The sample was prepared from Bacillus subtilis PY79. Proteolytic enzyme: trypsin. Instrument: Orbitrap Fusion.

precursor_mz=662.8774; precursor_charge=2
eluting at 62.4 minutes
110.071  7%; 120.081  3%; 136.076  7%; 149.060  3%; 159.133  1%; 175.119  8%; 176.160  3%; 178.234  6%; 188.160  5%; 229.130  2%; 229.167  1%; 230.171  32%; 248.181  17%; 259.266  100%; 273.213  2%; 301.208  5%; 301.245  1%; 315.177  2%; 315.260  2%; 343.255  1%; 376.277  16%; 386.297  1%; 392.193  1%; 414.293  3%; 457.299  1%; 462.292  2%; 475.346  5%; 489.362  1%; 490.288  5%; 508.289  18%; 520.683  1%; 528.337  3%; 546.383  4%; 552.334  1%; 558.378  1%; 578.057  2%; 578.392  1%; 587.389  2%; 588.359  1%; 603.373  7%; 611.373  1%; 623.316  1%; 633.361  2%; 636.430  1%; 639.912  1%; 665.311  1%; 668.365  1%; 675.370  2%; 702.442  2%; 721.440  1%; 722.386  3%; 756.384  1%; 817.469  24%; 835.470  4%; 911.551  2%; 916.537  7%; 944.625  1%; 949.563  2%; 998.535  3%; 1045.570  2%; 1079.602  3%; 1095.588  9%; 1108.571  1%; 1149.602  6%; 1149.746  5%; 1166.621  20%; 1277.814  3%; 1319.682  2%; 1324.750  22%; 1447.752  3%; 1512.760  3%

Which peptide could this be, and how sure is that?
[+229.1629]-PYIVDVYAR
Est. probability: 99%
Next best: n/a

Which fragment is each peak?
Imm-Y: 136.08
y1: 175.12
y2-NH3: 229.13
tag ion: 230.17
y3-NH3: 392.19
a2: 462.29
b2: 490.29
y4: 508.29
b3: 603.37
y5: 623.32
b4: 702.44
y6: 722.39
b5: 817.47
y7: 835.47
b6: 916.54
y8: 998.54
b7: 1079.60
parent: 1324.75

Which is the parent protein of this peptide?
Enolase (eno, P37869), residues 2 to 10.